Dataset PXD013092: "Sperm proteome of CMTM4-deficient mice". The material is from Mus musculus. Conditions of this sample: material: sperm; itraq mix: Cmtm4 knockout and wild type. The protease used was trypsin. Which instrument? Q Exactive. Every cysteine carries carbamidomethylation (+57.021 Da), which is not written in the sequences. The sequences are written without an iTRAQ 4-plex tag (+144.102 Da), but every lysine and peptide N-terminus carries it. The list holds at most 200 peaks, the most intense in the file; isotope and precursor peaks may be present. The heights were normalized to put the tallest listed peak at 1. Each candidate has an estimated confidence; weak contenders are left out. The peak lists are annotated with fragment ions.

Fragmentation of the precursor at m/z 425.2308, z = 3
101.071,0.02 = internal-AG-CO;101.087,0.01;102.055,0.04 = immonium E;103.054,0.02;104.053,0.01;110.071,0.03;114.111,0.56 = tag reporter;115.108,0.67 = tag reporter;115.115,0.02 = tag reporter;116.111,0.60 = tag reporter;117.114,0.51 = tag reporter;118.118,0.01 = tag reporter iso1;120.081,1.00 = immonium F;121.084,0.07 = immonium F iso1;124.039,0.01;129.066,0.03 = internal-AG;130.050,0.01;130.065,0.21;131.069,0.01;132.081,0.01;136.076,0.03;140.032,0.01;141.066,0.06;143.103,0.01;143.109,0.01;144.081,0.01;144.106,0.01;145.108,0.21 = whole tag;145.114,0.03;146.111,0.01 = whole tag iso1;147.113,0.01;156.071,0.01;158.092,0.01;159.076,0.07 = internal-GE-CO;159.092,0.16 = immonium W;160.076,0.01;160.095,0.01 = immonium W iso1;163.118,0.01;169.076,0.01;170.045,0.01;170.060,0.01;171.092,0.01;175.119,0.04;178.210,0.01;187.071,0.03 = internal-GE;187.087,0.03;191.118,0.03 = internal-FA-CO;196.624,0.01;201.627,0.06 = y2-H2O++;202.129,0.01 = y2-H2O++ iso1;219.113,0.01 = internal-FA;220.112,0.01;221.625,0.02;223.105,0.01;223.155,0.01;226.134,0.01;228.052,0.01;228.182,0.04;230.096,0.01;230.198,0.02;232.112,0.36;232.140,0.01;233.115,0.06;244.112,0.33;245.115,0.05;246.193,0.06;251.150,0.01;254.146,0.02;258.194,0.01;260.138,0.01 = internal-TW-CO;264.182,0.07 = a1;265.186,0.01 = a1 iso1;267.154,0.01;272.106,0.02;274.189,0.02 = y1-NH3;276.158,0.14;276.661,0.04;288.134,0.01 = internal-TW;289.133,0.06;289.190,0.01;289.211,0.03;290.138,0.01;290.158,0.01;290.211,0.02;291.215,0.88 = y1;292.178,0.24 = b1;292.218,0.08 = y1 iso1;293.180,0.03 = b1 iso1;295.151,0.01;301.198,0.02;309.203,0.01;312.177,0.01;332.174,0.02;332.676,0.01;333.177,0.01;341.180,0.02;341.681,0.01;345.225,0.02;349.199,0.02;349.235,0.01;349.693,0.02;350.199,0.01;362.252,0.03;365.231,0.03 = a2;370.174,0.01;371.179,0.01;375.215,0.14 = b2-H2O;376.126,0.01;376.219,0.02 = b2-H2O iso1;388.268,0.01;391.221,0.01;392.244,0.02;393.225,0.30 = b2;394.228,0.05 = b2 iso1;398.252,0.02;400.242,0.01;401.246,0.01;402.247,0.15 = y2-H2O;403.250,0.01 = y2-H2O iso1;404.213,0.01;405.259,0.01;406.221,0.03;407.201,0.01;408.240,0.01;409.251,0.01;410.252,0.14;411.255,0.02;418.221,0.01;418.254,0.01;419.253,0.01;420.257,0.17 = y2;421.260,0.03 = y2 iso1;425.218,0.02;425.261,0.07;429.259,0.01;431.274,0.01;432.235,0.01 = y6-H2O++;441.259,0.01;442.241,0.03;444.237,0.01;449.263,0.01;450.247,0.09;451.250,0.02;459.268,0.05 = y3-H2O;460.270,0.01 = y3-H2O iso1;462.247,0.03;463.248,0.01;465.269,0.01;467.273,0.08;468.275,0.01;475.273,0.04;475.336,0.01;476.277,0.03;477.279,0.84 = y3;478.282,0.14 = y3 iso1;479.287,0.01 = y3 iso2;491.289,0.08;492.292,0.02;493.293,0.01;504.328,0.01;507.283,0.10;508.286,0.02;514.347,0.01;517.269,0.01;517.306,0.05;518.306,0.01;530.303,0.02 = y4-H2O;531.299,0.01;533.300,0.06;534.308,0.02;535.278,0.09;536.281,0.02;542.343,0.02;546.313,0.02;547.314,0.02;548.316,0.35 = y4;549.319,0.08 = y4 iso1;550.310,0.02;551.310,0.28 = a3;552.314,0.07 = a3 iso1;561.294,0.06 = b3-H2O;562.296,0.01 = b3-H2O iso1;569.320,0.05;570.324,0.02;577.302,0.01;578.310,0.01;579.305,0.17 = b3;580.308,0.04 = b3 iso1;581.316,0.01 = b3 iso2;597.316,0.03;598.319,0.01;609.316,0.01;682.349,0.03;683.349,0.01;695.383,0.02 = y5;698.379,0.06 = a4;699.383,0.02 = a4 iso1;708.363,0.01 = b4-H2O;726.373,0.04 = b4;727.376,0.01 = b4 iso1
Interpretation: FTWFAGEK
Est. probability: 99%
Modifications: only the fixed ones | Calculated monoisotopic mass: 1272.6746 Da | Backbone bonds with an ion: 7 of 7 | Source protein: Glutathione S-transferase Mu 5 (Gstm5, P48774) | Protein's organism: Mus musculus | Measured neutral mass: 1272.671 Da | Residues the ladder does not order: none